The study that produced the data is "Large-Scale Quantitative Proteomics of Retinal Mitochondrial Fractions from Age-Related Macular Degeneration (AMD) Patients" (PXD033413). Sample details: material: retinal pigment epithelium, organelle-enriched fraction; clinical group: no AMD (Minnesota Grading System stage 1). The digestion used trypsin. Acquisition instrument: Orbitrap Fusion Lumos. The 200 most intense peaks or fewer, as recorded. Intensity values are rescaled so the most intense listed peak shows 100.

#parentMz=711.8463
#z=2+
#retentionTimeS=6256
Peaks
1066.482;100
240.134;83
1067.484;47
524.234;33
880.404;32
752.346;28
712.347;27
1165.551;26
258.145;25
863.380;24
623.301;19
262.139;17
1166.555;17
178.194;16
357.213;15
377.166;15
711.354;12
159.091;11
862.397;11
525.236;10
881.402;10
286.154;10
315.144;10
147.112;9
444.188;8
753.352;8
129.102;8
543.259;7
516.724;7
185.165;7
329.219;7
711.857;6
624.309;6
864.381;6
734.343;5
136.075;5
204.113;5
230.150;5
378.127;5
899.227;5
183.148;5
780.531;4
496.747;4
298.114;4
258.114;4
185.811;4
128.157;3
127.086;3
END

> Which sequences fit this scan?
GSIVWQEVFDDK
Conf.: near certain, 99%

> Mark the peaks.
147.11 → y1
262.14 → y2
377.17 → y3
524.23 → y4
623.30 → y5
752.35 → y6
880.40 → y7
1066.48 → y8
1165.55 → y9
258.15 → b3
357.21 → b4
129.10 → y1-H2O
862.40 → y7-H2O
863.38 → y7-NH3
240.13 → b3-H2O
230.15 → a3
329.22 → a4
286.15 → internal-VW
315.14 → internal-WQ
378.13 → internal-FDD
444.19 → internal-WQE
543.26 → internal-VWQE
159.09 → Imm-W
525.24 → y4 13C
624.31 → y5 13C
753.35 → y6 13C
864.38 → y7-NH3 13C
881.40 → y7 13C
1067.48 → y8 13C
1166.56 → y9 13C